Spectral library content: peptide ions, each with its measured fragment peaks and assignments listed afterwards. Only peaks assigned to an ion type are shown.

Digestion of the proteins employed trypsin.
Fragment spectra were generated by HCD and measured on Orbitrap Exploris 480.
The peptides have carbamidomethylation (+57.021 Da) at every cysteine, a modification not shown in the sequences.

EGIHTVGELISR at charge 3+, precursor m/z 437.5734
158.091|13(y1-NH3+) 159.076|16(a2+) 175.118|100(y1+) 187.070|20(b2+) 245.124|15(y2-NH3+) 262.150|80(y2+) 375.233|99(y3+) 419.199|30(b4-H2O+) 488.318|42(y4+) 520.248|29(b5-H2O+)
617.360|12(y5+) 619.318|19(b6-H2O+) 674.380|43(y6+) 676.340|28(b7-H2O+) 805.378|36(b8-H2O+)
Confidence: firm

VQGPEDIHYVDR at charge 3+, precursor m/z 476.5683
136.075|100(immonium Y) 158.092|13(y1-NH3+) 175.118|77(y1+) 228.133|18(b2+) 345.170|20(y5++) 401.714|11(y6++) 552.286|36(y4+) 600.788|13(y10++) 689.328|32(y5+) 802.417|10(y6+)
917.447|13(y7+)
Confidence: firm

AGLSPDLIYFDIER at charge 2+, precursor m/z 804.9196
120.080|66(immonium F) 136.075|26(immonium Y) 173.127|14(LS-CO internal) 175.118|44(y1+) 185.090|13(SP internal) 201.123|35(LS internal) 213.086|34(PD internal) 229.117|14(DL internal) 242.149|30(b3+) 258.144|17(GLS internal)
300.116|14(SPD internal) 311.168|13(b4-H2O+) 326.170|39(PDL internal) 329.180|24(b4+) 342.201|14(DLI internal) 417.244|24(y3+) 532.269|16(y4+) 640.829|9(y10++) 679.334|19(y5+) 842.396|81(y6+)
955.480|57(y7+) 1068.567|33(y8+) 1183.590|22(y9+) 1280.640|100(y10+) 1367.679|15(y11+)
Confidence: firm

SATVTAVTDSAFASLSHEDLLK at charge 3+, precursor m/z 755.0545
120.080|100(immonium F) 129.102|66(y1-H2O+) 131.081|38(a2+) 147.112|45(y1+) 159.076|32(b2+) 242.112|84(b3-H2O+) 260.124|40(b3+) 341.180|32(b4-H2O+) 841.439|25(y7+) 952.982|17(y18++)
1041.553|51(y9+) 1112.590|41(y10+) 1259.653|40(y11+) 1330.686|18(y12+) 1633.806|15(y15+)
Confidence: firm